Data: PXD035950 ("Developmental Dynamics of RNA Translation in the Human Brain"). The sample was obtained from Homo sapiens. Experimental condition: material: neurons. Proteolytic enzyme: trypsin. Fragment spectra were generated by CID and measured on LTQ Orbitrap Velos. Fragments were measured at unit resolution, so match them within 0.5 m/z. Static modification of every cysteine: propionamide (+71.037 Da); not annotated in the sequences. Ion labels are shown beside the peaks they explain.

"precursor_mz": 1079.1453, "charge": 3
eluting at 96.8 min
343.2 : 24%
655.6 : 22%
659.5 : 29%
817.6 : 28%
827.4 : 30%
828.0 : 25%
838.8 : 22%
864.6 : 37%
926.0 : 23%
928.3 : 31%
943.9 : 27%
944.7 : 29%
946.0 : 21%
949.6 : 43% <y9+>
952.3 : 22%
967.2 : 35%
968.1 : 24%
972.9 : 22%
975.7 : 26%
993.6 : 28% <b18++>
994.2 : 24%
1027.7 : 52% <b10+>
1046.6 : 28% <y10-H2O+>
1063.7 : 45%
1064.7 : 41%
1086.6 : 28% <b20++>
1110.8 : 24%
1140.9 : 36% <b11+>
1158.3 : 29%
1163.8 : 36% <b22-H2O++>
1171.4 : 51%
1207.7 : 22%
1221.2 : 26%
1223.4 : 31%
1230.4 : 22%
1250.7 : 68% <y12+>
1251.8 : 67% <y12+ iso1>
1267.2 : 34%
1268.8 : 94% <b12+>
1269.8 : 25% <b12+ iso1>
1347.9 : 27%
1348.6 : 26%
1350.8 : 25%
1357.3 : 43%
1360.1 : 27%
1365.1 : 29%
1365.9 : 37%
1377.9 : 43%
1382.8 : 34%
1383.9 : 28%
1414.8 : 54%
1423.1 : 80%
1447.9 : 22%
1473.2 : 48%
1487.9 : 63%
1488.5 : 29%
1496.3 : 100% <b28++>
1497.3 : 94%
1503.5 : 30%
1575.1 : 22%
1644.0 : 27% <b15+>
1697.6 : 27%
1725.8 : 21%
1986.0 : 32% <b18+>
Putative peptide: SLGQNPTEAELQDM(+15.99)INEVDADGNGTIDFPE
Reliability: 0.90
Other contenders: none
Calculated monoisotopic mass: 3234.4147 Da; Mass error: -0.2 ppm; Bonds covered: 8 of 29; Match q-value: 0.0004; Source protein: Calmodulin-1 (CALM1, P0DP23); Organism: Homo sapiens; Precursor neutral mass: 3234.414 Da; Order taken from the database: S1-E10, D13-I15, N16-V18, D19-A20, G22-F28, P29-E30